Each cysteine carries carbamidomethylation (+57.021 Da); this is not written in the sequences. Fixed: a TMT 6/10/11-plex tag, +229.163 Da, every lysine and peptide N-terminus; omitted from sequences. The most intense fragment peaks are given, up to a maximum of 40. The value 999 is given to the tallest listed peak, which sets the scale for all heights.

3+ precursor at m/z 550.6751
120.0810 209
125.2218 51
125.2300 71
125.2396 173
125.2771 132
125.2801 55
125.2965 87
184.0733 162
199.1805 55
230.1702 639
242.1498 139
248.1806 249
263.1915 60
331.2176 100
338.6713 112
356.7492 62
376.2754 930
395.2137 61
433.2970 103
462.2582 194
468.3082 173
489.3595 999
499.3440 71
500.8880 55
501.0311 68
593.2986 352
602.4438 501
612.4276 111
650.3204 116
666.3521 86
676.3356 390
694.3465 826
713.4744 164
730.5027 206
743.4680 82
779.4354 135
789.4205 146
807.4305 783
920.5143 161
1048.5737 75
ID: TMMTLLQLLK [confident, 99%]
Modified residues: only the fixed ones | Formula: C69[13C]8H138N14[15N]2O18S2 | Mass error: +0.6 ppm
Fragment ions: y(1)+ = 376.28; y(2)+ = 489.36; y(3)+ = 602.44; y(4)+ = 730.50; b(1)+ = 331.22; b(2)+ = 462.26; b(3)+ = 593.30; b(4)+ = 694.35; b(5)+ = 807.43; b(6)+ = 920.51; b(7)+ = 1048.57; y(4)-NH3+ = 713.47; b(4)-H2O+ = 676.34; b(5)-H2O+ = 789.42; a(4)+ = 666.35; a(5)+ = 779.44; internal-LQ = 242.15; whole tag = 230.17

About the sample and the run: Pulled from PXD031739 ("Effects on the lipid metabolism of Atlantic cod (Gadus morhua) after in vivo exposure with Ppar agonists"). Sample from Gadus morhua. Conditions of this sample: material: liver. Protein cleavage by trypsin. MS/MS on Q Exactive, fragmentation by HCD.